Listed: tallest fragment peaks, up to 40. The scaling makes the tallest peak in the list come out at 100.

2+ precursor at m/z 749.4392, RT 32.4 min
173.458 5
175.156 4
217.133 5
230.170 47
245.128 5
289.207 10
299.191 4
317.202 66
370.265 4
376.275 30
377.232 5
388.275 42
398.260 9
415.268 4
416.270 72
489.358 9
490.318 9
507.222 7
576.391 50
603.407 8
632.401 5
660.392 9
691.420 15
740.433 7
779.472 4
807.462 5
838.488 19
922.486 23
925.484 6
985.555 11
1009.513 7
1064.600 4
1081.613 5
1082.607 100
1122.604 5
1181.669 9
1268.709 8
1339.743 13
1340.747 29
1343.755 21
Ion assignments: 376.275 y1; 489.358 y2; 576.391 y3; 691.420 y4; 838.488 y5; 985.555 y6; 1082.607 y7; 1181.669 y8; 317.202 b1; 416.270 b2; 660.392 b4; 807.462 b5; 922.486 b6; 1009.513 b7; 1122.604 b8; 1064.600 y7-H2O; 398.260 b2-H2O; 289.207 a1; 388.275 a2; 632.401 a4; 740.433 prec-H2O 2+; 217.133 internal PF-CO; 245.128 internal PF; 507.222 internal PFFD; 230.170 intact tag
Peptide: (+229.16)-SVPFFDSLK(+229.16)
Conf.: very strong
Lower-ranked matches: -
Mods: a TMT 6/10/11-plex tag on the N-terminus and a TMT 6/10/11-plex tag on K9 | Calculated monoisotopic mass: 1496.8645 Da | Precursor mass error: -0.4 ppm | Share of listed intensity explained: 82% | Cleavages seen: 8 of 8 | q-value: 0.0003 | Residues whose order the peaks leave open: none

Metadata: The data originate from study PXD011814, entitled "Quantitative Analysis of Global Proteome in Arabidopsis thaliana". Sample from Arabidopsis thaliana. Recorded for this sample: material: seedling. Proteolysis was carried out with trypsin. Acquisition: HCD on Q Exactive.